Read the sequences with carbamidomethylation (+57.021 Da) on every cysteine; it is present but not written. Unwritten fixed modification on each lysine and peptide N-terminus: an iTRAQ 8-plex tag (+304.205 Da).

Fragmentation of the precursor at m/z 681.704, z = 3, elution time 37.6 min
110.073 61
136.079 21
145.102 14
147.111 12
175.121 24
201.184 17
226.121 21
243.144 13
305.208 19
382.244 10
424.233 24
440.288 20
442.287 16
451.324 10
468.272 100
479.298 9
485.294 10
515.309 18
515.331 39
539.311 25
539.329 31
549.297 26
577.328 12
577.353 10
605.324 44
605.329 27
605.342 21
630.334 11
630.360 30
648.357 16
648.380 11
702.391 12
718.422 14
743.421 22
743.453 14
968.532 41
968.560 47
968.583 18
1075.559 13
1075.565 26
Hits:
1) YHLELDPQLDALVGR (confident)
Modifications: only the fixed ones | Share of listed intensity explained: 51% | Bond coverage: 9 of 14 | Protein: Casein kinase II subunit alpha (Ahy_A01g003465, A0A445ETE7) | Protein positions: 358-372 | Order not shown by the fragments: L5-D6, P7-Q8, A11-G14
Peak assignments:
y1+: 175.121
y5+: 515.331
y6+: 630.360
y7+: 743.453
y9+: 968.560
b1+: 468.272
b2+: 605.329
b3+: 718.422
b4++: 424.233
b6+: 1075.565
a1+: 440.288
internal-PQ: 226.121
imm(H): 110.073
imm(Y): 136.079

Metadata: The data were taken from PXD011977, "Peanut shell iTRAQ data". The sample was obtained from Arachis hypogaea. Digested with trypsin. Instrument for these spectra: TripleTOF 5600.